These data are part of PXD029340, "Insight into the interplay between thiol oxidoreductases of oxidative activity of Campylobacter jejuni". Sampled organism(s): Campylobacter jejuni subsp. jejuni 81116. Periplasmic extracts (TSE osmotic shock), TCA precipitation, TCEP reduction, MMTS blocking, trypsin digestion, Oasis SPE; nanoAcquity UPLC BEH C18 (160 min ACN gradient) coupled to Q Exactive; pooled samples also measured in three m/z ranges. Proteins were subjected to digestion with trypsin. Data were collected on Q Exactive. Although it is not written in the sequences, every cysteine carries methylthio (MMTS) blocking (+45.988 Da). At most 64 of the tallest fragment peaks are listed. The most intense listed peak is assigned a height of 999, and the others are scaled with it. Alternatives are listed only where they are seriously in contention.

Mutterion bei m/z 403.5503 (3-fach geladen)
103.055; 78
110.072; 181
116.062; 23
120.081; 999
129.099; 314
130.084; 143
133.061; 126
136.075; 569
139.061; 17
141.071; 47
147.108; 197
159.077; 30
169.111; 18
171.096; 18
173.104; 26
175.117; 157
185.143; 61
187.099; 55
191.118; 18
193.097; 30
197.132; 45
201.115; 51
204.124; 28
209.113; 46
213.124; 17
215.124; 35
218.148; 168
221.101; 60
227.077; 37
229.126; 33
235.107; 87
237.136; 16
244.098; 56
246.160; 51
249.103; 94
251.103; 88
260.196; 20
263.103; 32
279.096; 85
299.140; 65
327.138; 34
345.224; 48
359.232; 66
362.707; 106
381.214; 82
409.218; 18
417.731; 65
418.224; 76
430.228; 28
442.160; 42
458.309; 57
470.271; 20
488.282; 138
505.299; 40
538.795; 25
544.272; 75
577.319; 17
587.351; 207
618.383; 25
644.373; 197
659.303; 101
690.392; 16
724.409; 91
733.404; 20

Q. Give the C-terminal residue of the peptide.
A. The residue is arginine (R).

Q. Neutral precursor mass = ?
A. By the relation M = (m/z − 1.00728) × 3, M is 1207.629 Da.

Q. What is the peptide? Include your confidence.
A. DQIQHVEIAR
Match probability: 0.99
Could also be: none found

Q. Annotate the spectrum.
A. 110.072 [H immonium] | 175.117 [y1] | 229.126 [y2-NH3] | 244.098 [b2] | 246.160 [y2] | 362.707 [y6²⁺] | 417.731 [y7-H2O²⁺] | 418.224 [y7-NH3²⁺] | 470.271 [y4-H2O] | 488.282 [y4] | 538.795 [y9-NH3²⁺] | 587.351 [y5] | 724.409 [y6]

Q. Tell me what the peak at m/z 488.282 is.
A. m/z: 488.282 | Ion: y4 | Description: the last 4 residues (EIAR), charge 1+

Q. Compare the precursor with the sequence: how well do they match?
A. The error is -1.5 ppm relative to the theoretical m/z of 403.5509.

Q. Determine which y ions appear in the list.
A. y1, y2, y4, y5 and y6.

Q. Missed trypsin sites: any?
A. None were missed.